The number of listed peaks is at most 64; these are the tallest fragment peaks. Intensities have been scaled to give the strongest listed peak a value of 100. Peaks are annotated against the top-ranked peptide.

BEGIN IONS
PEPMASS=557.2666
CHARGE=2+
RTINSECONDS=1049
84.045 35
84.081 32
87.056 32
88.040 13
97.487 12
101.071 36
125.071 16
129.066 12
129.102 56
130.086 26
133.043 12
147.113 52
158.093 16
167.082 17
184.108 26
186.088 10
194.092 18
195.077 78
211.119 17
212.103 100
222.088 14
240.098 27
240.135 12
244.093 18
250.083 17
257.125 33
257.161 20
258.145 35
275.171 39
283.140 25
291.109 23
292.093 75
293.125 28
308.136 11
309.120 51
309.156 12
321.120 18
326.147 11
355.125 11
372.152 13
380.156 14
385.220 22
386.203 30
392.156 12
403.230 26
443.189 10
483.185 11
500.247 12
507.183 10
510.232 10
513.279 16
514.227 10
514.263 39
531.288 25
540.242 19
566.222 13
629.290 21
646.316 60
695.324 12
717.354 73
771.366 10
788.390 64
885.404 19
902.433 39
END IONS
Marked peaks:
mz,ion
212.103,b2
195.077,b2-NH3
717.354,y6
788.390,y7
646.316,y5
129.102,y1-H2O
147.113,y1
309.120,b3-NH3
514.263,y4-NH3
902.433,y8
275.171,y2
101.071,Imm-Q
84.045,Imm-Q-NH3
258.145,y2-NH3
257.125,internal-QQ
84.081,Imm-K-NH3
87.056,a1
386.203,y3-NH3
403.230,y3
184.108,a2
130.086,y1-NH3
531.288,y4
283.140,internal-PNA
385.220,y3-H2O
629.290,y5-NH3
257.161,y2-H2O
885.404,y8-NH3
244.093,internal-DQ
194.092,b2-H2O
513.279,y4-H2O
158.093,internal-NA-CO
380.156,b4-NH3
566.222,b6-NH3
372.152,internal-DQQ
88.040,Imm-D
500.247,y9++
326.147,b3
308.136,b3-H2O
443.189,internal-ADQQ
186.088,internal-NA
771.366,y7-NH3
Sequence: NPNAADQQQK (90%)
Calculated mass: 1112.5210 Da
Mass error: -2.2 ppm
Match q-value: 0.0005
Order taken from the database: none

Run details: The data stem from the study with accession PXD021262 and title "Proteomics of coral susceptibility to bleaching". The sample: organism: Montipora capitata; material: coral tissue and skeletal matrix. The sample was digested using trypsin. Precursors were fragmented using HCD; instrument: Q Exactive.